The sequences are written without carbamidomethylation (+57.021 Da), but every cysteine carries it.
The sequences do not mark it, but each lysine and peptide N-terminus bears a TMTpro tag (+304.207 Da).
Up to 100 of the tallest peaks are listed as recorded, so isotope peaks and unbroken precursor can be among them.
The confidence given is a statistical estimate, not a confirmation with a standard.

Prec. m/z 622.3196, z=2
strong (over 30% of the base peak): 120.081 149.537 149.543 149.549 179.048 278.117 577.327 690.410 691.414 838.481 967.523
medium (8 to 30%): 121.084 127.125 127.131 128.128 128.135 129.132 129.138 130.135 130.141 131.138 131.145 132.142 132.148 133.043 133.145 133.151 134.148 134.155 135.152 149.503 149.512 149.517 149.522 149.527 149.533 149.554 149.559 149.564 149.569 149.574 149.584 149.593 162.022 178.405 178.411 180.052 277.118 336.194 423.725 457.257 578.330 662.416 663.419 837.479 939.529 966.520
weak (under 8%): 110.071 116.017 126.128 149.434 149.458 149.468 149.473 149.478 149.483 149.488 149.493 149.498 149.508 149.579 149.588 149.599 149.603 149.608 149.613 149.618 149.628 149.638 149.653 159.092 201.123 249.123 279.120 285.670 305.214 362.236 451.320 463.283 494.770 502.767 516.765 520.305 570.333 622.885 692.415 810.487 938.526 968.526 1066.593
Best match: GTGGIFEVC 99%
Error: +0.6 ppm; Cleavages seen: 8 of 8; Termini: one end was not made by the enzyme; Residues whose order the peaks leave open: none
Fragment assignments:
- F immonium, 120.08
- F immonium iso1, 121.08
- reporter, 126.13
- reporter, 127.13
- reporter, 127.13
- reporter, 128.13
- reporter, 128.14
- reporter, 129.13
- reporter, 129.14
- reporter, 130.14
- reporter, 130.14
- reporter, 131.14
- reporter, 131.15
- reporter, 132.14
- reporter, 132.15
- C(cam) immonium, 133.04
- reporter, 133.15
- reporter, 133.15
- reporter, 134.15
- reporter, 134.16
- reporter, 135.15
- y1, 179.05
- y1 iso1, 180.05
- y2, 278.12
- y2 iso1, 279.12
- tag ion, 305.21
- b1, 362.24
- b2, 463.28
- b3, 520.31
- b4, 577.33
- b4 iso1, 578.33
- a5, 662.42
- a5 iso1, 663.42
- b5, 690.41
- b6, 837.48
- a7, 938.53
- b7, 966.52

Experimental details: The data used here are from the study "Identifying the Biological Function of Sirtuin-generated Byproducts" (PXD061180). The sample originates from Homo sapiens. Peptides were produced with trypsin as the protease. The measurements used Orbitrap Fusion Lumos as the mass spectrometer and HCD for fragmentation.